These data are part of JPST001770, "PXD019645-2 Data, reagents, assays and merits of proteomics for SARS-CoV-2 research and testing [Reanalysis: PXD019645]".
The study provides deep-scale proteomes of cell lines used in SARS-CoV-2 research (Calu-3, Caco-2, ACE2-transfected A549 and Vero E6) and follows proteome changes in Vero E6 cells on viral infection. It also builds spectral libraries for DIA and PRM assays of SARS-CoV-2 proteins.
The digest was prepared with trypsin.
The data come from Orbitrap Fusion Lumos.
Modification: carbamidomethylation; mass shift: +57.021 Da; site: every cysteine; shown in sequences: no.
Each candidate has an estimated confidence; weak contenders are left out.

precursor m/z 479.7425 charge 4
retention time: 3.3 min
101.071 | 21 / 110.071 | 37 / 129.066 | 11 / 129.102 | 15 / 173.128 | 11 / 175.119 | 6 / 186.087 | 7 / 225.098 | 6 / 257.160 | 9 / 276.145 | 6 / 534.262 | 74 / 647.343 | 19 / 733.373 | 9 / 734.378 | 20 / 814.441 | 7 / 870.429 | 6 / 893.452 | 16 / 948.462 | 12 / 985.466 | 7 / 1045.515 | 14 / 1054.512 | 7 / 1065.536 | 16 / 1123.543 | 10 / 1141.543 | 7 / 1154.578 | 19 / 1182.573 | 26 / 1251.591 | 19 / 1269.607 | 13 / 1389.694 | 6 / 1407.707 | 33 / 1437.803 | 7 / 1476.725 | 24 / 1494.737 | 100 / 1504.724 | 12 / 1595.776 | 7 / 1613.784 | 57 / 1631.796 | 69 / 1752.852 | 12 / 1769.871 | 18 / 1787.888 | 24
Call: GAGVHSGERPPHSLSSNAR [99%]
Mods: none; Chemical formula: C78H126N30O27; Calculated mass: 1914.9409 Da; Mass error: +0.0 ppm; Precursor neutral mass: 1914.941 Da; Order taken from the database: G1-A2, G7-R9, S15-A18
Identified fragments: 101.071 a2; 110.071 immonium H; 129.066 b2; 175.119 y1; 186.087 b3; 225.098 int(HS); 534.262 y5; 647.343 y6; 734.378 y7; 948.462 b10; 1045.515 b11; 1065.536 y10; 1154.578 a12; 1182.573 b12; 1251.591 b13-H2O; 1269.607 b13; 1389.694 y13-H2O; 1407.707 y13; 1476.725 y14-H2O; 1494.737 y14; 1613.784 y15-H2O; 1631.796 y15; 1769.871 y17-H2O; 1787.888 y17